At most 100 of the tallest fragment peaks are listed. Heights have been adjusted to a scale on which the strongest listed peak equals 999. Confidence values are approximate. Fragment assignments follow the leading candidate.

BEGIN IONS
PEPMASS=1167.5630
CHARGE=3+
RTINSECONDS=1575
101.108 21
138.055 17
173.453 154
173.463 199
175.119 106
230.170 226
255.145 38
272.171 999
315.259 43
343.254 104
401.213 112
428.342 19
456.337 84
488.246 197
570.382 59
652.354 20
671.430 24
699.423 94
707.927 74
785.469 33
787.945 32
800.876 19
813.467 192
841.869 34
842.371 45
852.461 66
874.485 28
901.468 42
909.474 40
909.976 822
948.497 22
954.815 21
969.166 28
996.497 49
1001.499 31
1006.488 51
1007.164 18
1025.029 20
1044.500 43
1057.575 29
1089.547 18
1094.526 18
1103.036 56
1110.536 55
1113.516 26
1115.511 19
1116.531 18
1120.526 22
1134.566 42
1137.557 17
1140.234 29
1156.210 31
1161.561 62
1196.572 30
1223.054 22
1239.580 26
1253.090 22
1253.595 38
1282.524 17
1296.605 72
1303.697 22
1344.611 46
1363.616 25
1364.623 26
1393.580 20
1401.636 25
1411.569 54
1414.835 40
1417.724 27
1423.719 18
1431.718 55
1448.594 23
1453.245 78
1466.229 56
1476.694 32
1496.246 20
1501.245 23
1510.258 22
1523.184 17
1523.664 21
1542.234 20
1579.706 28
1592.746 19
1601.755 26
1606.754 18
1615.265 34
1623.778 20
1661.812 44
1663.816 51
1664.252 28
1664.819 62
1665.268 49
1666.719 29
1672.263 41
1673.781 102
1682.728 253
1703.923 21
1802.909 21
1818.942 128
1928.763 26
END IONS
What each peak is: 272.171 y2 | 909.976 b11(2+) | 1682.728 y12 | 230.170 whole tag | 488.246 y4 | 813.467 b5 | 1818.942 b11 | 401.213 y3 | 175.119 y1 | 343.254 b1 | 699.423 b4 | 456.337 b2 | 707.927 b8(2+) | 1296.605 y9 | 852.461 b10(2+) | 1161.561 precursor-18(3+) | 570.382 b3 | 1103.036 b14(2+) | 1431.718 b18(2+) | 1110.536 y7 | 1006.488 int. PFK(+229.16)C(+57.02)ED | 996.497 y6 | 1344.611 y18(2+) | 842.371 y12(2+) isotope | 315.259 a1 | 901.468 b11-17(2+) | 1414.835 b8 | 1253.595 b17(2+) isotope | 255.145 y2-17 | 841.869 y12(2+) | 1615.265 b21(2+) | 785.469 a5 | 787.945 b9(2+) | 1057.575 b7 | 1579.706 y22(2+) | 1239.580 y8 | 1401.636 y19(2+) | 671.430 a4 | 1253.090 b17(2+) | 1703.923 b10 | 1542.234 b20-17(2+) | 428.342 a2 | 1606.754 b21-17(2+) | 1094.526 b14-17(2+) | 1523.184 y21(2+)
Peptide call: (+229.16)-LLNENPFK(+229.16)C(+57.02)EDPC(+57.02)EGENK(+229.16)C(+47.98)SEPR
P(correct): 0.90
Mods: a TMT 6/10/11-plex tag on the N-terminus, a TMT 6/10/11-plex tag on K8, carbamidomethylation on C9, carbamidomethylation on C13, a TMT 6/10/11-plex tag on K18 and trioxidation on C19
Molecular formula: C137[13C]12H237N36[15N]3O51S3
Calculated monoisotopic mass: 3499.6626 Da
Mass error: +1.3 ppm
Matched intensity: 70%
Protein match: A-kinase anchor protein 4 (AKAP4, Q5JQC9)
Residues: 637-659
Observed mass: 3499.667 Da

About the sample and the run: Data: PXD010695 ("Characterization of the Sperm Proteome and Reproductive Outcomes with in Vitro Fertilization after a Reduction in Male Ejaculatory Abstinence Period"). The sample comes from Homo sapiens. Sample conditions: material: sperm from semen; clinical group: normal. Enzyme used for proteolysis: trypsin. How were the spectra acquired? On Orbitrap Fusion, using HCD.